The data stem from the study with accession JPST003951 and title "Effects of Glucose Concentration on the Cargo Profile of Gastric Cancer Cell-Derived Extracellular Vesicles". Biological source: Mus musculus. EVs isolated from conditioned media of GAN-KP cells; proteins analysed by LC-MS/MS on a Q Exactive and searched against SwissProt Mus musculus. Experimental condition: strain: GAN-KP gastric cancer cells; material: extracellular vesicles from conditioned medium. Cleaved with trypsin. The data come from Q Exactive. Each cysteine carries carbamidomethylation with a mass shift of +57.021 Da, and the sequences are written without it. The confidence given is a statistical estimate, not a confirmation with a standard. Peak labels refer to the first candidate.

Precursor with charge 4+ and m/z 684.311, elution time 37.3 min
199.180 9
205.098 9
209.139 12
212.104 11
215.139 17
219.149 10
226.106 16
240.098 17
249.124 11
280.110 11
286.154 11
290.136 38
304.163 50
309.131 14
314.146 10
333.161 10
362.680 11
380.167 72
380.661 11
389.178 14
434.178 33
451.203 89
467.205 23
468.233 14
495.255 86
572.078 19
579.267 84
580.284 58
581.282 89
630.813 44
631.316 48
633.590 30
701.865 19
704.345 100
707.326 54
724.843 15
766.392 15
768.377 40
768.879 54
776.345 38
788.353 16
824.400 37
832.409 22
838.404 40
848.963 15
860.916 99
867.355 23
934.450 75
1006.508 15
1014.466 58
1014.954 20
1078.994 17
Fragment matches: y2 at 304.163 | y8^2+ at 495.255 | y10^2+ at 581.282 | y11^2+ at 630.813 | y12^2+ at 704.345 | y13^2+ at 768.377 | y14^2+ at 832.409 | y15^2+ at 860.916 | y16^2+ at 934.450 | y17^2+ at 1014.466 | b3 at 309.131 | b4 at 380.167 | b5 at 451.203 | b5^2+ at 226.106 | b6 at 579.267 | b6^2+ at 290.136 | b7 at 707.326 | b8 at 867.355 | b8^2+ at 434.178 | y2-H2O at 286.154 | y6-NH3 at 788.353 | int FG at 205.098 | int GQQ at 314.146 | y11^2+ isotope at 631.316 | y13^2+ isotope at 768.879
Peptide call: HGNAAQQCFGQQFVGDALDRTEER (90%)
Modifications: only the fixed ones
Elemental formula: C113H172N38O40S
Theoretical neutral mass: 2733.2314 Da
Matched intensity: 70%
Protein match: Semaphorin-3E (Sema3e, P70275)
Protein's organism: Mus musculus
Neutral mass: 2733.215 Da